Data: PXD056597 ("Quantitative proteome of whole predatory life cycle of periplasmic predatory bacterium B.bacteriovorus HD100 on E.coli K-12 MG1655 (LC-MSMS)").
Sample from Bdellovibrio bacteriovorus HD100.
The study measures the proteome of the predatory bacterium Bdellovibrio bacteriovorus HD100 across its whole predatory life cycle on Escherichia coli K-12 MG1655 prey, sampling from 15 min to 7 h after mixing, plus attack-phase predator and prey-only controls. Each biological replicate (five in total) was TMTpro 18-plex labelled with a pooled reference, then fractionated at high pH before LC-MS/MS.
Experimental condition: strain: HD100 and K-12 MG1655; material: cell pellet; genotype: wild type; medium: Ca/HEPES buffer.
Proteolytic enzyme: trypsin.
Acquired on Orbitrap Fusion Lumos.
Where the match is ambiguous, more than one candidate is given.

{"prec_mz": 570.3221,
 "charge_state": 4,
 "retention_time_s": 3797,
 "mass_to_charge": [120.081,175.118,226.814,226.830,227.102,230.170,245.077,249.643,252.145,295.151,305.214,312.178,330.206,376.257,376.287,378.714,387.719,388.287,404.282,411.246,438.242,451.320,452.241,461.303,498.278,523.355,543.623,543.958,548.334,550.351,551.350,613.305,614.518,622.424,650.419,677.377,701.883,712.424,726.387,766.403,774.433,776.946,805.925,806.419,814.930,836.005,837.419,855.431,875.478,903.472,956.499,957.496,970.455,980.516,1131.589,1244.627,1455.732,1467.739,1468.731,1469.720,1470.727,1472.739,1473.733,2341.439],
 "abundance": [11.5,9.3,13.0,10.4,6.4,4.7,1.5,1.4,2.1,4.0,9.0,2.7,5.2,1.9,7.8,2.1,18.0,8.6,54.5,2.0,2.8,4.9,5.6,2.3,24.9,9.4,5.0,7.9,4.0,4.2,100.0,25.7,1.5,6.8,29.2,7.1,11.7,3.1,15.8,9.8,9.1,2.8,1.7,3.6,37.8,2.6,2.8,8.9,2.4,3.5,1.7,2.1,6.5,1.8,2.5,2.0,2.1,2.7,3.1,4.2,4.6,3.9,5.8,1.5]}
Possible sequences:
  (tmtpro)-VFVPEK(tmtpro)DELDSVHR (firm, 99%)
Formula: C90[13C]14H166N22[15N]4O30
Precursor error: -0.9 ppm
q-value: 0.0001
Protein match: TPM domain-containing protein (Bd1209, Q6MNN5)
Protein positions: 100-113
Precursor neutral mass: 2277.259 Da
Peak labels: 120.081 F immonium | 175.118 y(1) | 227.102 int. PE | 245.077 int. DE | 249.643 y(4)^2 | 295.151 y(2)-NH3 | 305.214 whole tag | 312.178 y(2) | 376.287 a(1) | 404.282 b(1) | 411.246 y(3) | 498.278 y(4) | 523.355 a(2) | 543.623 y(11)^3 | 543.958 y(11)^3+i | 548.334 int. K(tmtpro)D | 551.350 b(2) | 613.305 y(5) | 622.424 a(3) | 650.419 b(3) | 677.377 int. EK(tmtpro)D | 701.883 y(9)^2 | 712.424 b(7)^2 | 726.387 y(6) | 766.403 y(10)^2 | 774.433 int. PEK(tmtpro)D | 776.946 b(8)^2 | 805.925 y(11)-H2O^2 | 806.419 y(11)-NH3^2 | 814.930 y(11)^2 | 837.419 y(7)-H2O | 855.431 y(7) | 903.472 int. PEK(tmtpro)DE | 970.455 y(8)